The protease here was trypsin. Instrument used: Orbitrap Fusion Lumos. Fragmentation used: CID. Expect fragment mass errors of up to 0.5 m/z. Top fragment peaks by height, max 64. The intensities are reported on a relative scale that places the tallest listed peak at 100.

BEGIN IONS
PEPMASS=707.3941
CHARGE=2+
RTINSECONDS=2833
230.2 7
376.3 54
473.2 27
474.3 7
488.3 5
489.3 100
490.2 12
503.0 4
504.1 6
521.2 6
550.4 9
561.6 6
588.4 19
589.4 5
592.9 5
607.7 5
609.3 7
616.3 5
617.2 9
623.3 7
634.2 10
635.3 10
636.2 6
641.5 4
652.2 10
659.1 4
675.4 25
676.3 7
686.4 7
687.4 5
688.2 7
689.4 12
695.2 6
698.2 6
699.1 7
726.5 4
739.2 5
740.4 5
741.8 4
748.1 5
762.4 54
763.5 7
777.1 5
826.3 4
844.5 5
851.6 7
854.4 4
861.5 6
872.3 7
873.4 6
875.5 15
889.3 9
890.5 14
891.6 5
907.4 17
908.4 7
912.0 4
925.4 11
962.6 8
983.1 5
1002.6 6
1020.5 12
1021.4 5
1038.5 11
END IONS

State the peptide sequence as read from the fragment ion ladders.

Precursor: m/z 707.3941; charge: 2+; neutral mass: 1412.774 Da.

y series from the C-terminal end, starting value H2O + H+ (19.018):
y1 376.3: +357.3 = K(+229.16)
y2 489.3: +113.0 = L/I
y3 588.4: +99.1 = V
y4 675.4: +87.0 = S
y5 762.4: +87.0 = S
y6 875.5: +113.1 = L/I
y7 962.6: +87.1 = S
Last y ion to whole peptide (MH+): 451.2 = a gap, not read here

Starting from a proton (1.007), the b series reads from the N-terminus:
b 652.2: +651.2 = a gap, not read here
b 739.2: +87.0 = S
b 826.3: +87.1 = S
b 925.4: +99.1 = V
b 1038.5: +113.1 = L/I
Final b -> MH+ less water: 357.3 = K(+229.16)

The steps fix (451.2 Da)SLSSVLK(tmt), where a mass stands for residues that they leave open. I and L are not distinguished.

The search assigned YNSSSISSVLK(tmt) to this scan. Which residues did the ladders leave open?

YNSS weighs 451.170, for the gap of 451.2.
Peptide mass: 1412.771 Da (calculated).

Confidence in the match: 0.99
Matched peaks: 376.3 -> y1; 489.3 -> y2; 588.4 -> y3; 675.4 -> y4; 762.4 -> y5; 875.5 -> y6; 962.6 -> y7; 652.2 -> b6; 739.2 -> b7; 826.3 -> b8; 925.4 -> b9; 1038.5 -> b10; 521.2 -> b5-18; 634.2 -> b6-18; 635.3 -> b6-17; 907.4 -> b9-18; 1020.5 -> b10-18; 490.2 -> y2 isotope; 589.4 -> y3 isotope; 636.2 -> b6-17 isotope; 676.3 -> y4 isotope; 763.5 -> y5 isotope